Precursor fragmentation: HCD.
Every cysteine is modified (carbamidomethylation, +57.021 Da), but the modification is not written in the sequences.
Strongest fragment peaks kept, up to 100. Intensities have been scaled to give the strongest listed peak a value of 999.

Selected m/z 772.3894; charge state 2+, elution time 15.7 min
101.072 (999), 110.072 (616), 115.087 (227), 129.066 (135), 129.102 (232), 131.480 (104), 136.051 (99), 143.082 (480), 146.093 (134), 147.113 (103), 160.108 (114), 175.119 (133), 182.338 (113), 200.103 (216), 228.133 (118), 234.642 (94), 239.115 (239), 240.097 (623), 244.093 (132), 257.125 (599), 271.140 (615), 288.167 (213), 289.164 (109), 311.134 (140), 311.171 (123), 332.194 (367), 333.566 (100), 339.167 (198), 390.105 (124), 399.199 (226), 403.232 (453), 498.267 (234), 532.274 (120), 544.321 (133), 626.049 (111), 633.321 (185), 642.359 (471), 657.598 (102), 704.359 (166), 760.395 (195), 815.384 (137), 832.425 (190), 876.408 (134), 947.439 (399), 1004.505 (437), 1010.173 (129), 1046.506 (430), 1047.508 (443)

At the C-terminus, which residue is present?
The residue is lysine (K).

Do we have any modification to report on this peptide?
No, nothing to report.

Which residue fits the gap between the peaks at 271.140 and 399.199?
For a gap of 128.059, the match is glutamine (Q), with residue mass 128.059.

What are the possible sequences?
AAQQVVDQATEAGQK (high)

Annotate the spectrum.
101.072 = imm. Q, 115.087 = a2, 129.102 = y1-18, 143.082 = b2, 147.113 = y1, 257.125 = internal AGQ, 271.140 = b3, 332.194 = y3, 399.199 = b4, 403.232 = y4, 498.267 = b5, 532.274 = y5, 633.321 = y6, 704.359 = y7, 815.384 = y8-17, 832.425 = y8, 947.439 = y9, 1046.506 = y10, 1047.508 = y10 13C